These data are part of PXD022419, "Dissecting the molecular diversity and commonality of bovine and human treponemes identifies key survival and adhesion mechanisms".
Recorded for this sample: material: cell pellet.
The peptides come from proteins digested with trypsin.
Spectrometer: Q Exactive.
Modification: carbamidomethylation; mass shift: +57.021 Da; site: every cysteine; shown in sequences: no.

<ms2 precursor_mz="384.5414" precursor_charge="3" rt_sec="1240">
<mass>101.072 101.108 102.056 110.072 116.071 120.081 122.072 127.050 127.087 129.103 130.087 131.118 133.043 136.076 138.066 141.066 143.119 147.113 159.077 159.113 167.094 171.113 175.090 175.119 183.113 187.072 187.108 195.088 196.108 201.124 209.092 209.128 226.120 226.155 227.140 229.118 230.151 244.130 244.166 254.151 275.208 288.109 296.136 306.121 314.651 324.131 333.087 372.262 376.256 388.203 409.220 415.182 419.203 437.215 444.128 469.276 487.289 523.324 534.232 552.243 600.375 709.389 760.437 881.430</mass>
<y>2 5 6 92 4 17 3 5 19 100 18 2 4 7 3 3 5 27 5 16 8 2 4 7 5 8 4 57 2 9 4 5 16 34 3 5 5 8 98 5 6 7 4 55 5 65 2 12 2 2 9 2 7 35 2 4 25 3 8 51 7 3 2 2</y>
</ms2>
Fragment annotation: immonium K at 101.108, immonium E at 102.056, immonium H at 110.072, y1-H2O at 129.103, y1-NH3 at 130.087, y1 at 147.113, internal GE-CO at 159.077, a2 at 167.094, internal GE at 187.072, b2 at 195.088, internal LD-CO at 201.124, y2-H2O at 226.155, y2-NH3 at 227.140, internal LD at 229.118, internal DK at 244.130, y2 at 244.166, a3 at 296.136, b3-H2O at 306.121, b3 at 324.131, y3 at 372.262, a4 at 409.220, internal GELD at 415.182, b4-H2O at 419.203, b4 at 437.215, y4-H2O at 469.276, y4 at 487.289, b5-H2O at 534.232, b5 at 552.243, y5 at 600.375
Interpretation: HGELDLDKPK
Estimated confidence: 99%
Runners-up: none close
PTMs: none
Chemical formula: C50H82N14O17
Monoisotopic mass: 1150.5982 Da
Share of listed intensity explained: 80%
Cleavages seen: 8 of 9
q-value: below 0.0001
Source protein: Alpha-2-macroglobulin domain-containing protein (HMPREF9195_01660, A0AA87NR55)
Protein positions: 1155-1164
Precursor neutral mass: 1150.602 Da
Order taken from the database: H1-G2